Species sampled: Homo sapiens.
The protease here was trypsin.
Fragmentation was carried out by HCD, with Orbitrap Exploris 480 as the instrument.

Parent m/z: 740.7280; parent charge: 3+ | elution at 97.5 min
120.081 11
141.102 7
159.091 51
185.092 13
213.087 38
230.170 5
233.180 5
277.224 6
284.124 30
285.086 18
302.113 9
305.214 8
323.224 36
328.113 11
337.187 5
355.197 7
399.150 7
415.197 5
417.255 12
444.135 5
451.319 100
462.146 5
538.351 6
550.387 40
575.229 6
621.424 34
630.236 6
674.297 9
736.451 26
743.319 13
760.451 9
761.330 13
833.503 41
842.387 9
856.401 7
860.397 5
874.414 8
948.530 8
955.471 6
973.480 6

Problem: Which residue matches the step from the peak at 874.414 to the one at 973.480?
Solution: For a gap of 99.066, the match is valine (V), with residue mass 99.068.

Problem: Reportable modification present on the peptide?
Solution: Yes, it bears a TMTpro tag on K18.

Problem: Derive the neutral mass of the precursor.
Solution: In daltons, 2219.162, from (m/z − 1.00728) × 3.

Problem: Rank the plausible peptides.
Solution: ISVGSDSDLVIWDPDAVK(+304.21)
How sure: confident, 99%

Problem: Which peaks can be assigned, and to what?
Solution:
159.091  W immonium
185.092  internal DP-CO
213.087  internal DP
284.124  internal PDA
302.113  internal WD
305.214  cleaved tag
328.113  internal DPD
399.150  internal DPDA
415.197  internal IWD
417.255  y5²⁺
451.319  y1
550.387  y2
621.424  y3
736.451  y4
743.319  b8-H2O
761.330  b8
833.503  y5
856.401  b9-H2O
874.414  b9
948.530  y6
955.471  b10-H2O
973.480  b10

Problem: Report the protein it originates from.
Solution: Dihydropyrimidinase-related protein 3 (DPYSL3, Q14195), residues 401 to 418.

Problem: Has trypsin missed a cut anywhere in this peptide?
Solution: Count: 0.